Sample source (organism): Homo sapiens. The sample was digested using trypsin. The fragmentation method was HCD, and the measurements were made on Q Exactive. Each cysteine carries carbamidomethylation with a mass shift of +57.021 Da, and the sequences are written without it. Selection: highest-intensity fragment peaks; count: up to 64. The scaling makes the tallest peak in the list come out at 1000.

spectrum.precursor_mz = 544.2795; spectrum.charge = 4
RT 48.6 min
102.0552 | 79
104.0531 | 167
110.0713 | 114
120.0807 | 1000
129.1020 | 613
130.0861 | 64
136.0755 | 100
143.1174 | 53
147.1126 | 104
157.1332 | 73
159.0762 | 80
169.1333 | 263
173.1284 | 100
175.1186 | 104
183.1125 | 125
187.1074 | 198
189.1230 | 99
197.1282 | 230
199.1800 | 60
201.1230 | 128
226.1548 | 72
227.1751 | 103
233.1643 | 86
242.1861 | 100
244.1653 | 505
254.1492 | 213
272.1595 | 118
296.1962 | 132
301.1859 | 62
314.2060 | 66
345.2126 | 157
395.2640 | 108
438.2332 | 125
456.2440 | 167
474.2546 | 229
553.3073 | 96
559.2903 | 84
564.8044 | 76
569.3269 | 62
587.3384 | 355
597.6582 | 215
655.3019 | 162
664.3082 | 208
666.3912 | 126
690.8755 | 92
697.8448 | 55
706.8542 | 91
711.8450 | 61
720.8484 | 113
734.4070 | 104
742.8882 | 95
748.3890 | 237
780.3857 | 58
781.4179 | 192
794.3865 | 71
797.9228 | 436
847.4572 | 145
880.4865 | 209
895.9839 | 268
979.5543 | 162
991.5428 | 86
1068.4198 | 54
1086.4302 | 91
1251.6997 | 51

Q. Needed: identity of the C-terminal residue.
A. Lysine (K)

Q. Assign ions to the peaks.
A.
m/z 147.11: y1 +K
m/z 244.17: y2 +P
m/z 345.21: y3 +T
m/z 474.25: y4 +Q(deam)
m/z 587.34: y5 +L
m/z 734.41: y6 +F
m/z 991.54: y9 +GSL
m/z 564.80: y10 2+ +H
m/z 742.89: y13 2+ +DLQ
m/z 242.19: b2 +LK
m/z 559.29: b5 +GEM
m/z 664.31: b12 2+
m/z 720.85: b13 2+ +L
m/z 794.39: b14 2+ +F
m/z 129.10: y1-H2O
m/z 130.09: y1-NH3
m/z 226.15: y2-H2O
m/z 456.24: y4-H2O
m/z 569.33: y5-H2O
m/z 655.30: b12-H2O 2+
m/z 711.85: b13-H2O 2+
m/z 173.13: int SL-CO
m/z 183.11: int SL-H2O
m/z 201.12: int SL
m/z 102.06: E immonium
m/z 104.05: M immonium
m/z 110.07: H immonium
m/z 120.08: F immonium

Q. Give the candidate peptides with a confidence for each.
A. LKGEMMDLQHGSLFLQ(deam)TPK
Confidence: firm
Other candidates: none found

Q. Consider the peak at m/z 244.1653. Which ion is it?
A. m/z 244.1653 represents y2, namely the last 2 residues (PK), charge 1+.

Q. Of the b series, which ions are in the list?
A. b2, b5, b12, b13 and b14.

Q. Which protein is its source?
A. L-lactate dehydrogenase B chain (LDHB, P07195), residues 59 to 77.

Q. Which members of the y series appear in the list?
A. y1, y2, y3, y4, y5, y6, y9, y10 and y13.